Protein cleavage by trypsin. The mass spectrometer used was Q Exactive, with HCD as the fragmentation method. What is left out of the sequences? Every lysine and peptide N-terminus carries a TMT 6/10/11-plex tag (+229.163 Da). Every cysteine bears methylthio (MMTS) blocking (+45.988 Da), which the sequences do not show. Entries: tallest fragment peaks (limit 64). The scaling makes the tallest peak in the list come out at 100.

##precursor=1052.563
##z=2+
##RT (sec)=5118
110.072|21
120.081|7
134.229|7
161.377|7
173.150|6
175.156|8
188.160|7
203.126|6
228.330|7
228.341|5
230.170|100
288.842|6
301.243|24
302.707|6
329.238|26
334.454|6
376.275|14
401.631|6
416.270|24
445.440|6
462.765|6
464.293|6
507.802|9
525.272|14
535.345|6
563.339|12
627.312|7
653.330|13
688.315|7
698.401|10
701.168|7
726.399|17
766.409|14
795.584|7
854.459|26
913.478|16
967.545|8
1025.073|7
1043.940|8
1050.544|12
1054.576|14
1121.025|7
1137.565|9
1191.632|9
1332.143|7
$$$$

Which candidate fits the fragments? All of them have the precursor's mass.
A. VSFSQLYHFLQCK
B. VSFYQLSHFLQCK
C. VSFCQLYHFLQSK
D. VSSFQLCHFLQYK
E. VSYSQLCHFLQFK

Which one? B, VSFYQLSHFLQCK. Match counts for b and y ions: 12 for A, 15 for B, 5 for C, 3 for D and 3 for E.

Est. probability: 99%
Peak assignments:
imm. H	110.07
imm. F	120.08
whole tag	230.17
a1	301.24
b1	329.24
y1	376.28
b2	416.27
y2	525.27
a3	535.35
b3	563.34
y3	653.33
a4	698.40
b4	726.40
y4	766.41
b5	854.46
y5	913.48
b6	967.55
y6	1050.54
b7	1054.58
y7	1137.57
b8	1191.63